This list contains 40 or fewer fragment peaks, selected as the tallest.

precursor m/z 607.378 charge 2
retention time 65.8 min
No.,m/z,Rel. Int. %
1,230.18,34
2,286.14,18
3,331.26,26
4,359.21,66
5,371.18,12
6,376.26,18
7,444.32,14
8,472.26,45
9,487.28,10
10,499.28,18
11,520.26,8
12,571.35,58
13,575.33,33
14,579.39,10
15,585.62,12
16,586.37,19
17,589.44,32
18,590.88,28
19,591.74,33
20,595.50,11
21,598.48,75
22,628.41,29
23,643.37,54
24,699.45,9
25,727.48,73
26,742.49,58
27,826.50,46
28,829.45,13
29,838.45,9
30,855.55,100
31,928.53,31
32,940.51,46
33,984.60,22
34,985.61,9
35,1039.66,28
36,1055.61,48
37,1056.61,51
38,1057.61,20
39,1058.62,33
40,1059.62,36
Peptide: [+229.1629]-EIVGVVNVR (confidence 0.99)
Molecular formula: C51[13C]4H97N14[15N]O15
Calculated mass: 1212.7393 Da
Matched intensity: 61%
Bond coverage: 8 of 8
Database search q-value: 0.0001
Species: Homo sapiens
Measured neutral mass: 1212.741 Da
Fragment assignments: 487.28 [y4] | 586.37 [y5] | 643.37 [y6] | 742.49 [y7] | 855.55 [y8] | 359.21 [b1] | 472.26 [b2] | 571.35 [b3] | 628.41 [b4] | 727.48 [b5] | 826.50 [b6] | 940.51 [b7] | 1039.66 [b8] | 520.26 [b8^2] | 371.18 [y3-NH3] | 838.45 [y8-NH3] | 331.26 [a1] | 444.32 [a2] | 699.45 [a5] | 598.48 [parent-H2O^2]

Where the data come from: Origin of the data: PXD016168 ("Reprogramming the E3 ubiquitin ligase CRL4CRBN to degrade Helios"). This sample is of Homo sapiens origin. Conditions of this sample: run type: fraction series; strain: Jurkat; material: cells; health: T-cell acute lymphoblastic leukemia cell line; time: 4 hours; tmt channels: vehicle (DMSO) x3, ALV1 1 µM, ALV2 1 µM; fraction: 3. For digestion, trypsin was used. Mass spectrometer Orbitrap Fusion Lumos, fragmentation CID. The fragment scans are low resolution (about ±0.5 m/z).